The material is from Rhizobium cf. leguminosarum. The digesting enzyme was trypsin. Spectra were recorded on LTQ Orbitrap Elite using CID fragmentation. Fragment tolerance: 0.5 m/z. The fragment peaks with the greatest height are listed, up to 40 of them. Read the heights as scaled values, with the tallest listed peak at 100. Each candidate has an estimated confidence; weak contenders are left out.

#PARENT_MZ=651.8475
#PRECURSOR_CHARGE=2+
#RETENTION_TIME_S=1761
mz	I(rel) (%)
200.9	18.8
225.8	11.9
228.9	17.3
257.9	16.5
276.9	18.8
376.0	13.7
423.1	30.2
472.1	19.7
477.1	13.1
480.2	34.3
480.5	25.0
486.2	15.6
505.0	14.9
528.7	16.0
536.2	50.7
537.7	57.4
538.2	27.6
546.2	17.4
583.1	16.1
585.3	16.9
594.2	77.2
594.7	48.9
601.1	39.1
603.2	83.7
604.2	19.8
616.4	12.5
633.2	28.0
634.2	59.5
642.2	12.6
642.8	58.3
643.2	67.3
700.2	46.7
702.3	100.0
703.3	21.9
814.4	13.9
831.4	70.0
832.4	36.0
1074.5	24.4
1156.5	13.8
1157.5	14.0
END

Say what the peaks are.
546.2 -> y(5), 603.2 -> y(6) +G, 702.3 -> y(7) +V, 831.4 -> y(8) +E, 480.2 -> y(9)++ +K, 1074.5 -> y(10) +D, 537.7 -> y(10)++, 594.2 -> y(11)++ +I, 228.9 -> b(2) +DI, 472.1 -> b(4) +DK, 601.1 -> b(5) +E, 700.2 -> b(6) +V, 1156.5 -> b(11), 528.7 -> y(10)-H2O++, 583.1 -> b(5)-H2O, 200.9 -> a(2), 585.3 -> y(6)-H2O or y(11)-H2O++, 814.4 -> b(8) or y(8)-NH3, 643.2 -> precursor-H2O++, 604.2 -> y(6) M+1, 703.3 -> y(7) M+1, 832.4 -> y(8) M+1

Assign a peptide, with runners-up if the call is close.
{"DIDKEVGGTLQK": 0.99}

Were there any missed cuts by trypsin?
The sequence shows 1: after K4.

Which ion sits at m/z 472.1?
m/z 472.1 represents b(4), namely the first 4 residues (DIDK), charge 1+.